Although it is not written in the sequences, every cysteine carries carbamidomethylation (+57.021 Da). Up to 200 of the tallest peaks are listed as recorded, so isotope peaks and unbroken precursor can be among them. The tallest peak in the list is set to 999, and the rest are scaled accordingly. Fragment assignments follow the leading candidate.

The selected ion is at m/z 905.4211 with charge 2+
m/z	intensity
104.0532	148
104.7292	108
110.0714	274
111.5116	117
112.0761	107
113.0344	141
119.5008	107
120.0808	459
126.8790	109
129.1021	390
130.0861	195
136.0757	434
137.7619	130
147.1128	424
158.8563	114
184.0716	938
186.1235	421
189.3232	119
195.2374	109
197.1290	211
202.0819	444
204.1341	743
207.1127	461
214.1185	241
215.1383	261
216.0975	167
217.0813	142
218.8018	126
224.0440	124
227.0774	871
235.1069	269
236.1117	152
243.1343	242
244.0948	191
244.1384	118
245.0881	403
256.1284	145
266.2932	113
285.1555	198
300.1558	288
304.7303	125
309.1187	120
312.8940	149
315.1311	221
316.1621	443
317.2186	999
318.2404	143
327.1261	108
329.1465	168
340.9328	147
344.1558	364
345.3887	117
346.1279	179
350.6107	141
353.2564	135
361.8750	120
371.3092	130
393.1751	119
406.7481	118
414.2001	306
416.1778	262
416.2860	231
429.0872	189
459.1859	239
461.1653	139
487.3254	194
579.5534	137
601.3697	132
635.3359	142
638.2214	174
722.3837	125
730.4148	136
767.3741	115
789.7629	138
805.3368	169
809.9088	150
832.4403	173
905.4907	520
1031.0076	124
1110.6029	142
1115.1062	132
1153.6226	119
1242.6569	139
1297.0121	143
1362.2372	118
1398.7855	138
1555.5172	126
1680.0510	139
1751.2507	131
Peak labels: 104.0532 Imm-M, 120.0808 Imm-F, 129.1021 y1-H2O, 130.0861 y1-NH3, 147.1128 y1, 186.1235 y2-H2O, 204.1341 y2, 227.0774 b2-H2O, 245.0881 b2, 285.1555 internal NAV, 315.1311 internal ENA, 316.1621 a3, 317.2186 y3, 327.1261 b3-NH3, 329.1465 internal NVD, 344.1558 b3, 414.2001 internal VENA, 416.2860 y4, 459.1859 b4, 487.3254 y5, 601.3697 y6, 730.4148 y7
Call: [Carbamyl]-SNVDMDFEVENAVLGK
Certainty: 99%
Molecular formula: C76H120N20O29S | Precursor mass error: +1.4 ppm | Explained intensity: 39% | Cleavages seen: 10 of 15 | Species: Homo sapiens | Stretches of unproven order: S1-N2, M5-V9

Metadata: Species: Homo sapiens. Conditions of this sample: clinical group: histologically normal; time: adult; material: platelets; extract: basic reversed-phase peptide fractionation; method: basic reversed-phase fractionation, LTQ Orbitrap Velos; fraction: 16. For digestion, trypsin was used. How were the ions fragmented? By HCD.